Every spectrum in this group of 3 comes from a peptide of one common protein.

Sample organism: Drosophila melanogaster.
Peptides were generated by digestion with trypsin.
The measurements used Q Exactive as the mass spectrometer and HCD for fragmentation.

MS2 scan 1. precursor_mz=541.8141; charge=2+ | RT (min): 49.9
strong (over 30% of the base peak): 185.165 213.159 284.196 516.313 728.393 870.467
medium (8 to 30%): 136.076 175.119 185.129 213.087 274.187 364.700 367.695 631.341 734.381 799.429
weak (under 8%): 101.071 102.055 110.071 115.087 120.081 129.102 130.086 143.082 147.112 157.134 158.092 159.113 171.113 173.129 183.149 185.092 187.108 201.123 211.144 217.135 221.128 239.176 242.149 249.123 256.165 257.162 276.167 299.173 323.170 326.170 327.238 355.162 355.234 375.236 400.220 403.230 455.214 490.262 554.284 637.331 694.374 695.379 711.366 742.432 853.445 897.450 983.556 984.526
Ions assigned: y(1) = 175.119 | y(2) = 274.187 | y(3) = 403.230 | y(4) = 516.313 | y(5) = 631.341 | y(6) = 728.393 | y(6)^2+ = 364.700 | y(7) = 799.429 | y(7)^2+ = 400.220 | y(8) = 870.467 | y(9) = 983.556 | b(2) = 213.159 | b(3) = 284.196 | b(4) = 355.234 | y(1)-NH3 = 158.092 | y(2)-NH3 = 257.162 | y(6)-NH3 = 711.366 | y(8)-NH3 = 853.445 | a(2) = 185.165 | a(4) = 327.238 | internal-AA-CO = 115.087 | internal-AA = 143.082 | internal-LA-CO = 157.134 | internal-PD-CO = 185.092 | internal-LA = 185.129 | internal-PD = 213.087 | internal-LAA = 256.165 | internal-PDI = 326.170 | internal-AAPD = 355.162 | internal-PDIE = 455.214 | internal-PDIEV = 554.284 | immonium E = 102.055
Candidate: VLAAPDIEVR, 0.99

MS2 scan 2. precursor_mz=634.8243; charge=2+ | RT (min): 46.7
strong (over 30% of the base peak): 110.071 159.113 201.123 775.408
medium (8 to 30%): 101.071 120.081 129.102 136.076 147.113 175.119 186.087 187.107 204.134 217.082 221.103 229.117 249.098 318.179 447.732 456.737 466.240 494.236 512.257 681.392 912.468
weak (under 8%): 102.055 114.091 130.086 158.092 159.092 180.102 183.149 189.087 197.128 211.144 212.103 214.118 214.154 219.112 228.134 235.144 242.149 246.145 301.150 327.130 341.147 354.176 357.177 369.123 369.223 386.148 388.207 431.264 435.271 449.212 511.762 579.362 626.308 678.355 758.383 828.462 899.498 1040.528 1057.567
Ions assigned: y(1) = 175.119 | y(3) = 435.271 | y(5) = 678.355 | y(6) = 775.408 | y(6)^2+ = 388.207 | y(7) = 912.468 | y(7)^2+ = 456.737 | y(8) = 1040.528 | b(2) = 229.117 | b(3) = 357.177 | b(4) = 494.236 | y(1)-NH3 = 158.092 | y(6)-NH3 = 758.383 | y(7)-H2O^2+ = 447.732 | y(8)-H2O^2+ = 511.762 | y(8)-NH3^2+ = 512.257 | a(2) = 201.123 | a(4) = 466.240 | precursor-NH3^2+ = 626.308 | internal-PN = 212.103 | internal-LQ-CO = 214.154 | internal-LQ = 242.149 | internal-PNE = 341.147 | immonium Q = 101.071 | immonium E = 102.055 | immonium H = 110.071 | immonium F = 120.081
Candidate: DLQHPNEFLR, 0.99

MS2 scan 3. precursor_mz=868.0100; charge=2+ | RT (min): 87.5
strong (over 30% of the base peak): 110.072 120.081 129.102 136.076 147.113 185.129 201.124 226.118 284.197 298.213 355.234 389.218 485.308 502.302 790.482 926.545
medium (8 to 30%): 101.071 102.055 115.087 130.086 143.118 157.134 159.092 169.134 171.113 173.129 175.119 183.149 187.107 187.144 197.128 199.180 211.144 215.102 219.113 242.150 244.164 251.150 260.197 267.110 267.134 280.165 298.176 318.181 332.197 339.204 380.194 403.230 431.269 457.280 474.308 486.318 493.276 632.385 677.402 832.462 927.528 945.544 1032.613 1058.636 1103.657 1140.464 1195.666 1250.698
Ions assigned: y(1) = 147.113 | y(2) = 260.197 | y(4) = 485.308 | y(5) = 632.385 | y(7) = 832.462 | y(8) = 945.544 | y(9) = 1058.636 | y(10) = 1195.666 | b(2) = 185.129 | b(3) = 298.213 | b(6) = 677.402 | b(7) = 790.482 | b(9) = 1032.613 | b(10) = 1103.657 | b(11) = 1250.698 | y(1)-H2O = 129.102 | y(1)-NH3 = 130.086 | y(8)-H2O = 927.528 | a(2) = 157.134 | internal-PQI = 339.204 | internal-IEH = 380.194 | internal-IIEH = 493.276 | immonium Q = 101.071 | immonium E = 102.055 | immonium H = 110.072 | immonium F = 120.081
Candidate: ALIIEHLIEAFPQIK, 0.99

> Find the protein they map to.
Coatomer subunit beta (betaCOP, P45437).

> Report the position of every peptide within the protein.
DLQHPNEFLR (106-115), VLAAPDIEVR (326-335), ALIIEHLIEAFPQIK (433-447).

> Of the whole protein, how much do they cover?
In residues: 35 of 964, or 4%.